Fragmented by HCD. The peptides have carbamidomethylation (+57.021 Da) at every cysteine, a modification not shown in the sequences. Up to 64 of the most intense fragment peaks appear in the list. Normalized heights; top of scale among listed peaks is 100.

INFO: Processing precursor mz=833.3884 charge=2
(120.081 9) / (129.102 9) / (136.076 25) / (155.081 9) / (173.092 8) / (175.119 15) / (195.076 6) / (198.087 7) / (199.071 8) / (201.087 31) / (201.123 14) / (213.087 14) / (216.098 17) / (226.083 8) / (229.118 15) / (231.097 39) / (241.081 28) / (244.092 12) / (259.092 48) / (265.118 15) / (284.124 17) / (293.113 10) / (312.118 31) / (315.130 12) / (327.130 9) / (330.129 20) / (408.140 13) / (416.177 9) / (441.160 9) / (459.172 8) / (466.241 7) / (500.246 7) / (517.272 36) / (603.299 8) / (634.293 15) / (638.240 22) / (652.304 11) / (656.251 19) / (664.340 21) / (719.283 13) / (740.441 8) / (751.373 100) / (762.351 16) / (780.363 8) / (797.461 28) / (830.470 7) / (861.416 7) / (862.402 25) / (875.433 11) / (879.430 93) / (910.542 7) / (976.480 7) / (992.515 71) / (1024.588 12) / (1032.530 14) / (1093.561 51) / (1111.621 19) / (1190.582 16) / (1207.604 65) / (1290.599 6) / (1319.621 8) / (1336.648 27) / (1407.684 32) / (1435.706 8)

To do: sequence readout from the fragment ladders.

Taking the precursor at m/z 833.3884 with its charge of 2+, we get a neutral mass of 1664.762 Da.

y ions: C-terminus first, starting mass water plus a proton (19.018):
y? 517.272: +498.254 = residues not identified by this step
y? 664.340: +147.068 = F
y? 751.373: +87.033 = S
y? 879.430: +128.057 = Q
y? 992.515: +113.085 = L/I
y? 1093.561: +101.046 = T
y? 1207.604: +114.043 = N
y? 1336.648: +129.044 = E
y? 1407.684: +71.036 = A
Whole peptide (MH+) minus the last y ion: 258.09 = a gap consistent with E + E

b-ion series, N-terminus onward, starting at 1.007 (a proton):
b2 259.092: +258.085 = a gap consistent with E + E
b3 330.129: +71.037 = A
b4 459.172: +129.043 = E

Sequence with mass gaps: [gap 258.085]AENTLQSF[gap 498.254]. I and L are not distinguished.

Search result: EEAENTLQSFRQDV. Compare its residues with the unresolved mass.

EE weighs 258.085, for the gap of 258.085.
RQDV weighs 498.255, for the gap of 498.254.
Whole peptide: calculated 1664.764 Da, measured 1664.762.

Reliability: high
Explained peaks:
y4 517.27
y5 664.34
y6 751.37
y7 879.43
y8 992.52
y9 1093.56
y10 1207.60
y11 1336.65
y12 1407.68
b2 259.09
b3 330.13
b4 459.17
y4-17 500.25
y7-18 861.42
y7-17 862.40
y10-17 1190.58
y11-17 1319.62
b2-18 241.08
b3-18 312.12
b4-18 441.16
b6-18 656.25
a2 231.10
internal-EA-28 173.09
internal-NT-18 198.09
internal-EA 201.09
internal-NT 216.10
internal-EN-18 226.08
internal-EN 244.09
internal-AEN 315.13
internal-AENT 416.18
imm. F 120.08